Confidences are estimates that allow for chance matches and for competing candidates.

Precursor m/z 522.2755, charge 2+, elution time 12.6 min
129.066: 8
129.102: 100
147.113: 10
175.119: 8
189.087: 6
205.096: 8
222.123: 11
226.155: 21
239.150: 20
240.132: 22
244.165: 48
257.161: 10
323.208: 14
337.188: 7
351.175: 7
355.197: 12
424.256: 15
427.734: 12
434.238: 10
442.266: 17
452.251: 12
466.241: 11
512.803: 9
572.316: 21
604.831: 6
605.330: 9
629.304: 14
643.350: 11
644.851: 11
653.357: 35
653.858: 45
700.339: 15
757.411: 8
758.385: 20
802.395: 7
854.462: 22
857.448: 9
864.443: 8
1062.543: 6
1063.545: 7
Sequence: GAKGSSGPTGPK, probability 90%
Chemical formula: C43H74N14O16; Calculated monoisotopic mass: 1042.5407 Da; Bond coverage: 4 of 11; Protein match: Collagen alpha-1(V) chain (COL5A1, P20908); Order not shown by the fragments: G1-A2, G4-G10
Peak labels:
129.066: 8 b2
129.102: 100 y1-H2O
147.113: 10 y1
175.119: 8 unknown
189.087: 6 unknown
205.096: 8 unknown
222.123: 11 unknown
226.155: 21 y2-H2O
239.150: 20 b3-H2O
240.132: 22 b3-NH3
244.165: 48 y2
257.161: 10 b3
323.208: 14 unknown
337.188: 7 unknown
351.175: 7 unknown
355.197: 12 unknown
424.256: 15 unknown
427.734: 12 unknown
434.238: 10 unknown
442.266: 17 unknown
452.251: 12 unknown
466.241: 11 unknown
512.803: 9 unknown
572.316: 21 unknown
604.831: 6 unknown
605.330: 9 unknown
629.304: 14 unknown
643.350: 11 unknown
644.851: 11 unknown
653.357: 35 unknown
653.858: 45 unknown
700.339: 15 unknown
757.411: 8 unknown
758.385: 20 unknown
802.395: 7 unknown
854.462: 22 unknown
857.448: 9 unknown
864.443: 8 unknown
1062.543: 6 unknown
1063.545: 7 unknown
Looks chimeric with: STVDAPTAAGR (2+), giving y1 175.119, b2 189.087, y6 572.316, y7 643.350, y8 758.385, y9 857.448

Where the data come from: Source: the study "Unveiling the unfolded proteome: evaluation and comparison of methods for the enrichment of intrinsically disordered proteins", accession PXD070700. This sample is of Homo sapiens origin. Recorded for this sample: strain: MDA-MB-231; material: cells; health: breast adenocarcinoma; medium: DMEM with 10% fetal bovine serum. Protein cleavage by trypsin. Acquisition: HCD on Orbitrap Exploris 240.